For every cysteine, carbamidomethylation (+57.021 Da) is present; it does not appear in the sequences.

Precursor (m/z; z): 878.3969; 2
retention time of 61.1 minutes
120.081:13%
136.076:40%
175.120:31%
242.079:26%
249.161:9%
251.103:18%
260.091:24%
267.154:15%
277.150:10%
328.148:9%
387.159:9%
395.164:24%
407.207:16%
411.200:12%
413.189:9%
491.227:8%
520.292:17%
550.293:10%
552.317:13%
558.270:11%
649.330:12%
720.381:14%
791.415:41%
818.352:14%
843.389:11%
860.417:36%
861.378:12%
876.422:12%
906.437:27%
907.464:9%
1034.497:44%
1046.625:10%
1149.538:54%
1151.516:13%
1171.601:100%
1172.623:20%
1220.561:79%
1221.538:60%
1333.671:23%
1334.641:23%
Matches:
1) GSDYLADQDAAEIMTR, probability 99%
PTMs: none | Chemical formula: C72H114N20O29S | Theoretical neutral mass: 1754.7781 Da | Explained intensity: 45% | Cleavages seen: 11 of 15 | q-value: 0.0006 | Precursor neutral mass: 1754.779 Da
Peaks accounted for:
136.076 → Imm-Y
175.120 → y1
242.079 → b3-H2O
260.091 → b3
407.207 → y3
520.292 → y4
649.330 → y5
720.381 → y6
791.415 → y7
906.437 → y8
1034.497 → y9
1149.538 → y10
1220.561 → y11

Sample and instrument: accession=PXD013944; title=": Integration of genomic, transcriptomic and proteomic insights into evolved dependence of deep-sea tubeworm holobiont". The protease here was trypsin. Spectrometer: LTQ Orbitrap.